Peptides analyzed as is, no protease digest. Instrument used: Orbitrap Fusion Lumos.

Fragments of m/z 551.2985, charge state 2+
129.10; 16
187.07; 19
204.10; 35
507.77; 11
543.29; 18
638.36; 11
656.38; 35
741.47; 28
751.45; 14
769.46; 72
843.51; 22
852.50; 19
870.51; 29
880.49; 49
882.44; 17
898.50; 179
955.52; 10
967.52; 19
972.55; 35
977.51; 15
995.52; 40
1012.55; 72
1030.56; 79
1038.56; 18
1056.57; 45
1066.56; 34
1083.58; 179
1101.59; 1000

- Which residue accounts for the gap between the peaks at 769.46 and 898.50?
  The gap is 129.04, which matches glutamate (E), residue mass 129.04.

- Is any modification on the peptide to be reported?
  No, none.

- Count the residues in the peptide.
  9 residues in total.

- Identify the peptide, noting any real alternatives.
  1. EERKILENA | 0.98

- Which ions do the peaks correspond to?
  [(1101.59, "parent"), (898.50, "b7"), (769.46, "b6"), (1012.55, "b8"), (880.49, "b7-H2O"), (995.52, "b8-NH3"), (972.55, "y8"), (204.10, "y2"), (656.38, "b5"), (870.51, "a7"), (741.47, "a6"), (843.51, "y7"), (187.07, "y2-NH3"), (543.29, "b4"), (751.45, "b6-H2O"), (638.36, "b5-H2O"), (955.52, "y8-NH3")]

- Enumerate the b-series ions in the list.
  b4, b5, b6, b7 and b8.

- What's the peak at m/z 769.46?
  m/z 769.46: b6, the first 6 residues (EERKIL), charge 1+.